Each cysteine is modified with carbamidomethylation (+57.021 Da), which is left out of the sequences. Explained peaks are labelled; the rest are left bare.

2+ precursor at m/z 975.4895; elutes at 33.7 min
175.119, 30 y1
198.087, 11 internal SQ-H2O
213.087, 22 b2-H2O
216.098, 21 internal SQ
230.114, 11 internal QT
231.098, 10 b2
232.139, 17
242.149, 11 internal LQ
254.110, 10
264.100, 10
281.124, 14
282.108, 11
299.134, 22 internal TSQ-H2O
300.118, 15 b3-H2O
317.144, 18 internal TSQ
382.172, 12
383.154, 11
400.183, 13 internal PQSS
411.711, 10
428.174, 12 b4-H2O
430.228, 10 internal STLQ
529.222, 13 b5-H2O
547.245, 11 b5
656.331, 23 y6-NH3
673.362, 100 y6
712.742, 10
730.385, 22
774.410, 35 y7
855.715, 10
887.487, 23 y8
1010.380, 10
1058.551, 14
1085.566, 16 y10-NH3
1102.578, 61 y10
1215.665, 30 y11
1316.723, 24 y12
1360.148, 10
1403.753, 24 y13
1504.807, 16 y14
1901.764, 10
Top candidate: ETSQTSTLQSLTPQSSVR - 0.99
Backbone bonds with an ion: 10 of 17 | Precursor neutral mass: 1948.964 Da | Residues whose order the peaks leave open: E1-T2, S3-Q4, Q9-S10, P13-V17

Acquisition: Conditions of this sample: run type: standard. The technique used to fragment the peptides was HCD. The peptides are synthetic standards.